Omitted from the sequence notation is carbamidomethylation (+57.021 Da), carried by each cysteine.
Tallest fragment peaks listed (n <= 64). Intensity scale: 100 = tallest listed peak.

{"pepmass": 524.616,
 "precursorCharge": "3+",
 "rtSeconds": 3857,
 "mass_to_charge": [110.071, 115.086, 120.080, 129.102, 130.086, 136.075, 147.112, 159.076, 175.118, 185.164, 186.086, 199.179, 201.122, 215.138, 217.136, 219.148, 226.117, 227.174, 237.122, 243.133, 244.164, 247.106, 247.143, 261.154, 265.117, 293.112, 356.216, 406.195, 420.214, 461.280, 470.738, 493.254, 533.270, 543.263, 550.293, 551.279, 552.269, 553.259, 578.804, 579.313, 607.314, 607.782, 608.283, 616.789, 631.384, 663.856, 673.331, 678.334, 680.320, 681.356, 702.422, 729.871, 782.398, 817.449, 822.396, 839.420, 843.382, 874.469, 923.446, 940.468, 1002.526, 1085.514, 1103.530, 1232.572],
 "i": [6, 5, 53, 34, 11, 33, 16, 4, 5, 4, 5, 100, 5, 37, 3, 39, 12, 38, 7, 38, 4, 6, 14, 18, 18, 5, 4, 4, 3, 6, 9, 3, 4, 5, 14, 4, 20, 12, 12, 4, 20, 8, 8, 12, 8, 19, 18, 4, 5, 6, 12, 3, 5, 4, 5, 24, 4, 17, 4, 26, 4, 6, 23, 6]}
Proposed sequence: LLLEYTGTKYENK (99%)
Mods: none; Chemical formula: C72H114N16O23; Matched intensity: 66%; Bonds covered: 11 of 12; Precursor neutral mass: 1570.826 Da; Stretches of unproven order: Y10-E11
Fragment assignments:
129.10: y1-H2O
130.09: y1-NH3
136.08: imm(Y)
147.11: y1
159.08: int(TG)
199.18: a2
215.14: int(LE-CO)
227.17: b2
237.12: int(YT-CO)
243.13: int(LE)
247.11: int(YT-H2O)
261.15: y2
265.12: int(YT)
293.11: int(EY)
356.22: int(LLE)
406.20: int(LEY)
420.21: y7^2+
470.74: y8^2+
543.26: y9-H2O^2+
552.27: y9^2+
553.26: y4
607.78: y10-H2O^2+
608.28: y10-H2O^2+ 13C
616.79: y10^2+
673.33: y11^2+
681.36: y5
729.87: y12^2+
782.40: y6
822.40: y7-NH3
839.42: y7
923.45: y8-NH3
940.47: y8
1085.51: y9-H2O
1103.53: y9
1232.57: y10

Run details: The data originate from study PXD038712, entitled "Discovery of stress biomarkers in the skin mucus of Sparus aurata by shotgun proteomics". In terms of species, the sample is from Sparus aurata. Conditions of this sample: material: skin mucus; treatment: hypoxia. Enzymatic digestion was performed using trypsin. The measurements were made on Q Exactive.